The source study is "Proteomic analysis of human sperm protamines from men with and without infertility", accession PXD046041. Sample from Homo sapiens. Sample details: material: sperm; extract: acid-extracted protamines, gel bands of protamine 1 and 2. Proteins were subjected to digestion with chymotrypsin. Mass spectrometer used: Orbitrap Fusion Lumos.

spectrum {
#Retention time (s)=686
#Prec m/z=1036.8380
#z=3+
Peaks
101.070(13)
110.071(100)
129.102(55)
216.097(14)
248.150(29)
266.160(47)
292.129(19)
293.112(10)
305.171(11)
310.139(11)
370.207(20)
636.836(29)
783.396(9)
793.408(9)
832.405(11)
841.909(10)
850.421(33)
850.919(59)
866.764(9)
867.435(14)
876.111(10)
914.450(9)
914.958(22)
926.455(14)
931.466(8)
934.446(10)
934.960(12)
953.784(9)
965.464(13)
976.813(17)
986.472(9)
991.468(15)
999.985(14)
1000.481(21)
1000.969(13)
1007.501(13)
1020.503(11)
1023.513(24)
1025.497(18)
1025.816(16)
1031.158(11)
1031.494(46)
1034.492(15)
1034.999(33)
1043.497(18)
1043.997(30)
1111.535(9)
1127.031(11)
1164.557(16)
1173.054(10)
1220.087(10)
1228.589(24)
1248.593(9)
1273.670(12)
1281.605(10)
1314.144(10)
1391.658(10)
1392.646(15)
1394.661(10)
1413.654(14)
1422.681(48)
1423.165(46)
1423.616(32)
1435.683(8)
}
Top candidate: HKGGKAHRGTQNPSQDQGNSPSGKGISSQY
Chance of being right: 90%
PTMs: none; Error: +1.3 ppm; Cleavages seen: 8 of 29; Protein match: Semenogelin-1 (SEMG1, P04279); Specificity: one end was not made by the enzyme; Residues whose order the peaks leave open: H1-K2, G3-N12, P13-D16, G18-N19, S22-S28, Q29-Y30
Fragment matches: 110.071 [imm. H], 850.919 [b16++ isotope], 266.160 [b2], 1034.999 [b20-H2O++ isotope], 850.421 [b16++], 1043.997 [b20++ isotope], 636.836 [b12++], 248.150 [b2-H2O], 1023.513 [y10], 1000.481 [b19++ isotope], 370.207 [int. PSGK], 292.129 [y2-H2O], 1043.497 [b20++], 991.468 [b19-NH3++], 1034.492 [b20-H2O++], 1392.646 [y14-NH3], 999.985 [b19++], 1413.654 [y28-NH3++], 216.097 [int. SQ], 926.455 [y9], 101.070 [imm. Q], 1127.031 [b22-NH3++], 1031.158 [precursor-NH3+++], 310.139 [y2], 305.171 [b3-H2O], 841.909 [b16-NH3++], 1281.605 [y13], 293.112 [y2-NH3], 1391.658 [y14-H2O], 934.446 [b18-NH3++], 914.450 [b17++]